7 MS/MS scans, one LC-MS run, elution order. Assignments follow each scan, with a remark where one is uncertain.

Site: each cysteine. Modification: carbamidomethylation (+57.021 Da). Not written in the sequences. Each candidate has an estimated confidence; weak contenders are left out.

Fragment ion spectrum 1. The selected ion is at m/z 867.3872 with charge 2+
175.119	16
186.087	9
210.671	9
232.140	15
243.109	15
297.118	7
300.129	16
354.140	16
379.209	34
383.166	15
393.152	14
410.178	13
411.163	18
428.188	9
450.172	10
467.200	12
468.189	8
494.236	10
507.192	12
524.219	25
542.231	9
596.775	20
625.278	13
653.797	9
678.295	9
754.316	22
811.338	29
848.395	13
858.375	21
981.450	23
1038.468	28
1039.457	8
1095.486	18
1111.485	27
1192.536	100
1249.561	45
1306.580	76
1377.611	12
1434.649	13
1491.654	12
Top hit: GGQGGAGGPGGLGGP[+15.9949]M[+15.9949]DFGR, probability 0.90
Modified residues: oxidation on P15 and oxidation on M16
Matched intensity: 85%
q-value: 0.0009
Neutral mass: 1732.760 Da
Order not fixed by the main ion series: G1-Q3, L12-G13, P15-M16
Fragment assignments: 175.119 -> y1, 232.140 -> y2, 379.209 -> y3, 494.236 -> y4, 754.316 -> y6, 811.338 -> y7, 981.450 -> y9, 1038.468 -> y10, 1095.486 -> y11, 1192.536 -> y12, 596.775 -> y12 2+, 1249.561 -> y13, 625.278 -> y13 2+, 1306.580 -> y14, 653.797 -> y14 2+, 1377.611 -> y15, 1434.649 -> y16, 1491.654 -> y17, 243.109 -> b3, 300.129 -> b4, 428.188 -> b6, 542.231 -> b8, 410.178 -> b6-H2O, 411.163 -> b6-NH3, 467.200 -> b7-H2O, 468.189 -> b7-NH3, 524.219 -> b8-H2O, 678.295 -> b10-H2O, 848.395 -> b12-H2O, 858.375 -> parent-H2O 2+, 186.087 -> internal GQ

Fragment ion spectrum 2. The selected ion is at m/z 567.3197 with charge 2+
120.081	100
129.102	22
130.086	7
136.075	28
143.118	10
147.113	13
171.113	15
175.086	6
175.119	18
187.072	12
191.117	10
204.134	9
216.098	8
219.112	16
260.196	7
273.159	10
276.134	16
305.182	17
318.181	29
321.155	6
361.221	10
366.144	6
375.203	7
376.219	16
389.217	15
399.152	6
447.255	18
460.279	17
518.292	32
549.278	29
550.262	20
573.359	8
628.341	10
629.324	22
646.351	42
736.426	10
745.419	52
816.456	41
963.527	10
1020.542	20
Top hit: LGFAVQAAATGK, probability 0.99
Modified residues: none
Matched intensity: 75%
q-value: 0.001
Neutral mass: 1132.625 Da
Order not fixed by the main ion series: none
Fragment assignments: 147.113 -> y1, 204.134 -> y2, 305.182 -> y3, 376.219 -> y4, 447.255 -> y5, 518.292 -> y6, 646.351 -> y7, 745.419 -> y8, 816.456 -> y9, 963.527 -> y10, 1020.542 -> y11, 171.113 -> b2, 318.181 -> b3, 389.217 -> b4, 129.102 -> y1-H2O, 130.086 -> y1-NH3, 628.341 -> y7-H2O, 629.324 -> y7-NH3, 143.118 -> a2, 361.221 -> a4, 191.117 -> internal FA-CO, 219.112 -> internal FA, 276.134 -> internal GFA, 375.203 -> internal GFAV, 120.081 -> Imm-F

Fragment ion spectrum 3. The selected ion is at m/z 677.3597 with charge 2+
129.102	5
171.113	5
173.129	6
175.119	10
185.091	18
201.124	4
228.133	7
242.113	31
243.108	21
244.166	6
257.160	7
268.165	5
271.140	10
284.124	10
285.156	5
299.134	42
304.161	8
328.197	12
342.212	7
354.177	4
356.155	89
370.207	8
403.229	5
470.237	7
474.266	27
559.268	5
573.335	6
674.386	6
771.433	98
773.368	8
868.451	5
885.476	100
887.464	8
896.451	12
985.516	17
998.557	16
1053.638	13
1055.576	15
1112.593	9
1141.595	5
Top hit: [+42.0106]-AAGGGINPTVAVER, probability 0.90
Modified residues: acetylation on the N-terminus
Matched intensity: 80%
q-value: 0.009
Neutral mass: 1352.705 Da
Order not fixed by the main ion series: A1-A2
Fragment assignments: 175.119 -> y1, 304.161 -> y2, 403.229 -> y3, 474.266 -> y4, 573.335 -> y5, 674.386 -> y6, 771.433 -> y7, 885.476 -> y8, 998.557 -> y9, 1055.576 -> y10, 1112.593 -> y11, 185.091 -> b2, 242.113 -> b3, 299.134 -> b4, 356.155 -> b5, 868.451 -> y8-NH3, 271.140 -> a4, 171.113 -> internal GI, 173.129 -> internal TV-CO, 201.124 -> internal TV, 228.133 -> internal IN, 243.108 -> internal AGGG, 285.156 -> internal GIN

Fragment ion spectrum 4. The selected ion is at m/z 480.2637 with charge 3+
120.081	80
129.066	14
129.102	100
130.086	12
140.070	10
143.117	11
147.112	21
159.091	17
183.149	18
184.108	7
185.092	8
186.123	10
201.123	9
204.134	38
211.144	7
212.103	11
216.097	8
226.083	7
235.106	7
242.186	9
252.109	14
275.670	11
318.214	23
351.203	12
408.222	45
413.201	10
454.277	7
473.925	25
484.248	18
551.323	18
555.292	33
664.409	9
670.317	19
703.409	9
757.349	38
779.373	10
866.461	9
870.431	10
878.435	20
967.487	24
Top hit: QTLKPLSDFGFGK via the M+1 peak, probability 0.99
Modified residues: none
Matched intensity: 76%
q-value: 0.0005
Organism: Arabidopsis thaliana
Neutral mass: 1437.769 Da (M+1 peak)
Order not fixed by the main ion series: Q1-K4
Fragment assignments: 147.112 -> y1, 204.134 -> y2, 351.203 -> y3, 408.222 -> y4, 555.292 -> y5, 670.317 -> y6, 757.349 -> y7, 870.431 -> y8, 967.487 -> y9, 484.248 -> y9 2+, 129.102 -> y1-H2O, 130.086 -> y1-NH3, 186.123 -> y2-H2O, 212.103 -> b2-H2O, 551.323 -> b5-NH3, 275.670 -> b5-H2O 2+, 866.461 -> b8-NH3, 473.925 -> parent-H2O 3+, 183.149 -> internal PL-CO, 201.123 -> internal LS, 211.144 -> internal PL, 242.186 -> internal LK, 413.201 -> internal PLSD, 120.081 -> Imm-F

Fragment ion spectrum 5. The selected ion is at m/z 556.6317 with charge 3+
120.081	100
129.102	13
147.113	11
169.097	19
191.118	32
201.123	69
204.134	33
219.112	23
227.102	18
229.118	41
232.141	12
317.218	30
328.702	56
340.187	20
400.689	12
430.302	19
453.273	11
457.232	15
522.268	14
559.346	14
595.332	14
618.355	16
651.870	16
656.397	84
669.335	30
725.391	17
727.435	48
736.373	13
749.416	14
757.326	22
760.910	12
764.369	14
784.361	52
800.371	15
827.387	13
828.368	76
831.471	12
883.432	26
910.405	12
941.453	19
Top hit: unassigned
Neutral mass: 1666.873 Da

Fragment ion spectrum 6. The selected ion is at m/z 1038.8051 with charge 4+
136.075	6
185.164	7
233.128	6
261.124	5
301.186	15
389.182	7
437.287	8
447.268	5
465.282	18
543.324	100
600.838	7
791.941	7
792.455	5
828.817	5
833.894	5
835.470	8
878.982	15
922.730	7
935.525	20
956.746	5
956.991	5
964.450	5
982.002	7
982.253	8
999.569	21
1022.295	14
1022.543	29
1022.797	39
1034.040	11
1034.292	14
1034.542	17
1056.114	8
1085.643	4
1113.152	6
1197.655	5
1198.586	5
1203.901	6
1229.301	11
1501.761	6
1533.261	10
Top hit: IITHPNFNGNTLDNDIM[+15.9949]LIKLSSPATLN[+0.9840]SRVATVSLPR via the M+2 peak, probability 0.45
Neutral mass: 4151.191 Da (M+2 peak)
Fragment assignments: 1085.643 -> y10, 543.324 -> y10 2+, 600.838 -> y11 2+, 791.941 -> y15 2+, 835.470 -> y16 2+, 878.982 -> y17 2+, 935.525 -> y18 2+, 999.569 -> y19 2+, 1056.114 -> y20 2+, 828.817 -> y23 3+, 1229.301 -> y34 3+, 465.282 -> b4, 833.894 -> b15 2+, 447.268 -> b4-H2O, 437.287 -> a4, 1034.040 -> parent-NH3 4+, 1034.292 -> parent-NH3 4+ isotope, 1034.542 -> parent-NH3 4+ 2nd isotope

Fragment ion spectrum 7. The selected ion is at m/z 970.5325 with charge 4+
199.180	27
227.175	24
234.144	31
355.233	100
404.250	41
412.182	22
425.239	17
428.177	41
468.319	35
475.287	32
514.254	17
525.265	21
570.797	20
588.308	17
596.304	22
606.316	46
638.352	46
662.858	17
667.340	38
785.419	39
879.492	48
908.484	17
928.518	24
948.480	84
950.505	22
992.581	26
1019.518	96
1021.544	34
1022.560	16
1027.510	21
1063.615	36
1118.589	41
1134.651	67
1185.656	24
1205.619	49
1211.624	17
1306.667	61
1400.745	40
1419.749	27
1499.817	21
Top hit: IIQLPQGELAAPTNDINTTVALALLTSVAYFYAGLSK via the M+2 peak, probability 0.98
Modified residues: none
Matched intensity: 73%
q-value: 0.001
Organism: Arabidopsis thaliana
Neutral mass: 3878.101 Da (M+2 peak)
Order not fixed by the main ion series: P5-E8, P12-L24, G34-L35, S36-K37
Fragment assignments: 234.144 -> y2, 404.250 -> y4, 475.287 -> y5, 638.352 -> y6, 785.419 -> y7, 948.480 -> y8, 1019.518 -> y9, 1118.589 -> y10, 1205.619 -> y11, 1306.667 -> y12, 1419.749 -> y13, 1499.817 -> y29 2+, 227.175 -> b2, 355.233 -> b3, 468.319 -> b4, 879.492 -> b8, 992.581 -> b9, 1063.615 -> b10, 1134.651 -> b11, 199.180 -> a2, 412.182 -> internal PQGE, 428.177 -> internal PTND, 525.265 -> internal PQGEL, 596.304 -> internal PQGELA

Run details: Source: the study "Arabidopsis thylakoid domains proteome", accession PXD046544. The sample originates from Arabidopsis thaliana. Experimental condition: strain: Col-0; genotype: wild type; material: thylakoid stroma lamellae fraction. The proteins had been digested by trypsin. Mass spectrometer: Q Exactive. Fragmentation method: HCD.